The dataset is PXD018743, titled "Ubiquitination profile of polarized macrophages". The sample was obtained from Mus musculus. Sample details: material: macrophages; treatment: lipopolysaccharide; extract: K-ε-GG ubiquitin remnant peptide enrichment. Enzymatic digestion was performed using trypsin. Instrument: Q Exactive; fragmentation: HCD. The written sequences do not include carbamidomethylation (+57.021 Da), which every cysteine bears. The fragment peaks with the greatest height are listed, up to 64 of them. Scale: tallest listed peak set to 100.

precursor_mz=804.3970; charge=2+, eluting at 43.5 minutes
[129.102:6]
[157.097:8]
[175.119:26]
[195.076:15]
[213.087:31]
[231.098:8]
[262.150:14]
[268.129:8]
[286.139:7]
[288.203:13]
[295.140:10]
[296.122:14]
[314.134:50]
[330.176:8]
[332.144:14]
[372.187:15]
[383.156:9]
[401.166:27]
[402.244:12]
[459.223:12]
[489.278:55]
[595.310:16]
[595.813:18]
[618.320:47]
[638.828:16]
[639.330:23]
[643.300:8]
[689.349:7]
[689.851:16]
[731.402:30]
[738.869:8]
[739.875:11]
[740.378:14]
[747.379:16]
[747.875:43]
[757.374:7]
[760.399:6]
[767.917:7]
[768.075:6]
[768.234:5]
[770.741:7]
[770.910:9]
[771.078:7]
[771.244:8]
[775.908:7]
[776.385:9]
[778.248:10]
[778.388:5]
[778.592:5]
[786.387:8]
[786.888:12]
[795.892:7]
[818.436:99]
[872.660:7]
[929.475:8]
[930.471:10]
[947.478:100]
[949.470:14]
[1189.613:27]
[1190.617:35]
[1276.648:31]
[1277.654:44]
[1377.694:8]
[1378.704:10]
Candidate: (ac)-STTSK(gg)ESLESNLR (0.99)
PTMs: acetylation on the N-terminus and a diglycine remnant of ubiquitin on K5 | Theoretical neutral mass: 1606.7798 Da | Mass error: -0.2 ppm | Matched intensity: 72% | Bond coverage: 12 of 12 | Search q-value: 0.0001 | Taxon: Mus musculus
Fragment annotation: 175.119 y1, 213.087 b2-H2O, 231.098 b2, 288.203 y2, 314.134 b3-H2O, 330.176 int(SK(gg)), 332.144 b3, 372.187 int(K(gg)E), 401.166 b4-H2O, 402.244 y3, 459.223 int(SK(gg)E), 489.278 y4, 595.310 y9++, 595.813 y9++ iso1, 618.320 y5, 638.828 y10++, 639.330 y10++ iso1, 643.300 b5-H2O, 689.349 y11++, 731.402 y6, 739.875 y12++, 740.378 y12++ iso1, 795.892 prec-NH3++, 818.436 y7, 929.475 y8-H2O, 947.478 y8, 1189.613 y9, 1190.617 y9 iso1, 1276.648 y10, 1277.654 y10 iso1, 1377.694 y11, 1378.704 y11 iso1